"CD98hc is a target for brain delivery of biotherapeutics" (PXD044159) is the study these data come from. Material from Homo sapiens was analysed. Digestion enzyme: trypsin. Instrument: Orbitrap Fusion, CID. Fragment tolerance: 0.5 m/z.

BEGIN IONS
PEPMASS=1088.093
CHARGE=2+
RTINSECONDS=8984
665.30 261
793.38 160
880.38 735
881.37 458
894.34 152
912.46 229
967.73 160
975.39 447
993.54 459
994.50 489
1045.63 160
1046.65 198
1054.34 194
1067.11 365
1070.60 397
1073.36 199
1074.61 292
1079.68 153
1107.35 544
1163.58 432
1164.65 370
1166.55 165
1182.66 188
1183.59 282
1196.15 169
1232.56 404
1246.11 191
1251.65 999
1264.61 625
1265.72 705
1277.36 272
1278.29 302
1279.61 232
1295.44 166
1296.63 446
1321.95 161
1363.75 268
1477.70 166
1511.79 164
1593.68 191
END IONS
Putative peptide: LQVELDNVTGLLSQSDSK(tmt), secure, 99%
Modifications: a TMT 6/10/11-plex tag on K18
Formula: C90[13C]4H160N23[15N]O34
Explained intensity: 38%
From protein: Myosin-9 (MYH9, P35579)
Ion assignments: 665.30: y4 | 793.38: y5 | 880.38: y6 | 881.37: y6 iso1 | 894.34: b8-NH3 | 967.73: y16++ | 993.54: y7 | 994.50: b9-H2O | 1163.58: y9 | 1164.65: y9 iso1 | 1182.66: b11 | 1264.61: y10 | 1363.75: y11 | 1477.70: y12